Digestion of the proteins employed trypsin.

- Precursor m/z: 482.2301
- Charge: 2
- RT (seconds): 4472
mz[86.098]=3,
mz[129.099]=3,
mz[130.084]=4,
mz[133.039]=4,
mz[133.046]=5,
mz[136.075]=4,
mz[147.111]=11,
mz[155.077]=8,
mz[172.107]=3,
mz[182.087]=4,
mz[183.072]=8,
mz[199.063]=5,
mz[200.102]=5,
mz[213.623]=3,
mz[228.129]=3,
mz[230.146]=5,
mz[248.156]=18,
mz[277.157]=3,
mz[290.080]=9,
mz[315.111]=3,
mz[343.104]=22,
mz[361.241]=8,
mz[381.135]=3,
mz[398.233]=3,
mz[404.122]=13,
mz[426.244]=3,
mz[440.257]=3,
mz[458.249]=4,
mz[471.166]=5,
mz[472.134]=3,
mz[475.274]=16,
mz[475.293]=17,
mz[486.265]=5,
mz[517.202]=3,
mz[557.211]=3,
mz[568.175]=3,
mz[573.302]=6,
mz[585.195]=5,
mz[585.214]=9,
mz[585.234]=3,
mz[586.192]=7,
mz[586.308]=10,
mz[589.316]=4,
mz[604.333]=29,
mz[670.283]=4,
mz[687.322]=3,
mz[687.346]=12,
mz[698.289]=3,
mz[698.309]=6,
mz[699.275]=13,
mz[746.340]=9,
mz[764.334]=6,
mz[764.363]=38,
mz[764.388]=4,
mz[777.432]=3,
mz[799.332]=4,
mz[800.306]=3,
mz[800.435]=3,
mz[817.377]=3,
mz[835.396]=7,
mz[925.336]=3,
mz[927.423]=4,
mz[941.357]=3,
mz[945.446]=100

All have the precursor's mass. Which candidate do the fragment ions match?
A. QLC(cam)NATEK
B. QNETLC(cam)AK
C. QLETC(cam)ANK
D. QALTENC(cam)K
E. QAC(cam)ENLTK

E, QAC(cam)ENLTK. b and y ions matched in the spectrum: 2 for A, 2 for B, 2 for C, 4 for D and 8 for E.

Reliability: high
What each peak is: 86.098 (imm L/I); 130.084 (y1-NH3); 147.111 (y1); 172.107 (a2); 200.102 (b2); 230.146 (y2-H2O); 248.156 (y2); 290.080 (internal C(cam)E); 343.104 (b3-NH3); 361.241 (y3); 404.122 (internal C(cam)EN); 471.166 (b4-H2O); 475.293 (y4); 517.202 (internal C(cam)ENL); 585.214 (b5-H2O); 586.192 (b5-NH3); 586.308 (y5-H2O); 604.333 (y5); 698.289 (b6-H2O); 699.275 (b6-NH3); 746.340 (y6-H2O); 764.363 (y6); 799.332 (b7-H2O); 817.377 (y7-H2O); 835.396 (y7)